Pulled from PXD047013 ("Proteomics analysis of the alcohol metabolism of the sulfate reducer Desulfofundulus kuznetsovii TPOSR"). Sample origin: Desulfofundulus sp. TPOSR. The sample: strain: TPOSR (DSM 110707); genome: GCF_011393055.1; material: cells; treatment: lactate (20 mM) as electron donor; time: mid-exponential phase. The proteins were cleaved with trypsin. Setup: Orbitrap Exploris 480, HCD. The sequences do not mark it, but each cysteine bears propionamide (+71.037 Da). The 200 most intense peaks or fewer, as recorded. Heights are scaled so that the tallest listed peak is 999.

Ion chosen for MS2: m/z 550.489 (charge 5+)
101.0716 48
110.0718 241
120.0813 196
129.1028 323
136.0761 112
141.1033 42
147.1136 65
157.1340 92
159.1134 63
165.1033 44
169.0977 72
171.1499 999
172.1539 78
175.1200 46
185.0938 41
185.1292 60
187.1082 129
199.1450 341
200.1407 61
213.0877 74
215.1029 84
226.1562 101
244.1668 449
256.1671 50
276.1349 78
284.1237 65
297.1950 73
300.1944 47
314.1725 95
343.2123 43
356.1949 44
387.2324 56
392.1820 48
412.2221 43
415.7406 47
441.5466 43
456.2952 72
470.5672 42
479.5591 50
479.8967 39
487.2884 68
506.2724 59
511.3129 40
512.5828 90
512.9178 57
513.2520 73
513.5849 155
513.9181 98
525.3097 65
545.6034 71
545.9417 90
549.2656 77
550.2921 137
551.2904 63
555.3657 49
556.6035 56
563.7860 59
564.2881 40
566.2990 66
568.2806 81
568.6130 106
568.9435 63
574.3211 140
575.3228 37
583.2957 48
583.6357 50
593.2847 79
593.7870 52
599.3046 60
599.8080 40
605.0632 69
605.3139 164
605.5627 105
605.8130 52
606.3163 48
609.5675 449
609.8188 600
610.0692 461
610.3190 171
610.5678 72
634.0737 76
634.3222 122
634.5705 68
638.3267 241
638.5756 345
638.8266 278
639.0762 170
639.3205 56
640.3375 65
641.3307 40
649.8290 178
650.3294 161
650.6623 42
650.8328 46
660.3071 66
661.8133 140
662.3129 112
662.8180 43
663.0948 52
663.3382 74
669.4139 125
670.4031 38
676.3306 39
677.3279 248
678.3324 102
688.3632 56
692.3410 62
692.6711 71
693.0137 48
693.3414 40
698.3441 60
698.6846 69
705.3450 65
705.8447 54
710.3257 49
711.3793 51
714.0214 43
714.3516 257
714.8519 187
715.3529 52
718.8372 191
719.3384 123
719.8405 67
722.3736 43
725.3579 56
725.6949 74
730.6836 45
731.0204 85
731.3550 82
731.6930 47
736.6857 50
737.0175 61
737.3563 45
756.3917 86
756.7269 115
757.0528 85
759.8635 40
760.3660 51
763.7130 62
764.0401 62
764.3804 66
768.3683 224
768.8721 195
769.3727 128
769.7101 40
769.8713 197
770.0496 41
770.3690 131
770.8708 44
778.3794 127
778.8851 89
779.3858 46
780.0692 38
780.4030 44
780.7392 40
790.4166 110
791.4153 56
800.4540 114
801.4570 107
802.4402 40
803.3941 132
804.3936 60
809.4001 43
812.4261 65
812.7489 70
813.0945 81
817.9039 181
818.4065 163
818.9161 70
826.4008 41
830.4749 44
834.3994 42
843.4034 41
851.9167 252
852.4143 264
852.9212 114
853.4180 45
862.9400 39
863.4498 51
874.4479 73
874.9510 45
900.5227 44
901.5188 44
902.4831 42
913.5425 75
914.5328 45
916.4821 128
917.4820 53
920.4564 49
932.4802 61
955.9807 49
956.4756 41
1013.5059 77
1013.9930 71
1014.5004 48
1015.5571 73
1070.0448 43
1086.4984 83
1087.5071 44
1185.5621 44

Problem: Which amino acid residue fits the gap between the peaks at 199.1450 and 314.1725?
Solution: The two peaks differ by 115.0275; this matches aspartate (D), residue mass 115.0269.

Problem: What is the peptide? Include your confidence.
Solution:
1. VVDPAKIDYLVVNHVEMDHSGSVPK (0.99)

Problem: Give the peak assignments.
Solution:
110.0718	imm H
129.1028	y1-H2O+
136.0761	imm Y
147.1136	y1+
171.1499	a2+
172.1539	a2+ isotope
199.1450	b2+
226.1562	y2-H2O+
244.1668	y2+
284.1237	internal DPA
297.1950	internal PAK
314.1725	b3+
356.1949	y7++
392.1820	internal IDY
412.2221	internal DPAK
441.5466	y12+++
479.5591	y13+++
479.8967	y13+++ isotope
487.2884	y5+
512.5828	y14+++
512.9178	y14+++ isotope
513.2520	y14+++ 2nd isotope
545.6034	y15+++
545.9417	y15+++ isotope
574.3211	y6+
575.3228	y6+ isotope
583.2957	y16+++
583.6357	y16+++ isotope
593.2847	y11++
593.7870	y11++ isotope
661.8133	y12++
662.3129	y12++ isotope
662.8180	y12++ 2nd isotope
710.3257	y13-NH3++
711.3793	y7+
718.8372	y13++
719.3384	y13++ isotope
719.8405	y13++ 2nd isotope
756.3917	y20+++
756.7269	y20+++ isotope
759.8635	y14-NH3++
760.3660	y14-NH3++ isotope
768.3683	y14++
768.8721	y14++ isotope
769.3727	y14++ 2nd isotope
769.8713	y14++ 3rd isotope
780.0692	y21+++
780.4030	y21+++ isotope
780.7392	y21+++ 2nd isotope
809.4001	y15-NH3++
812.4261	y22+++
817.9039	y15++
818.4065	y15++ isotope
826.4008	y8+
874.4479	y16++
874.9510	y16++ isotope
955.9807	y17++
956.4756	y17++ isotope
1070.0448	y19++
1086.4984	y10+
1087.5071	y10+ isotope
1185.5621	y11+
Apparently also in the isolation window: KAGYEQIAAIFQETADNEKEHAKR, 5+, precursor 550.28. Ions: y1+ 175.1200, b2+ 200.1407, y4+ 511.3129, b5+ 549.2656, b6+ 677.3279, b7+ 790.4166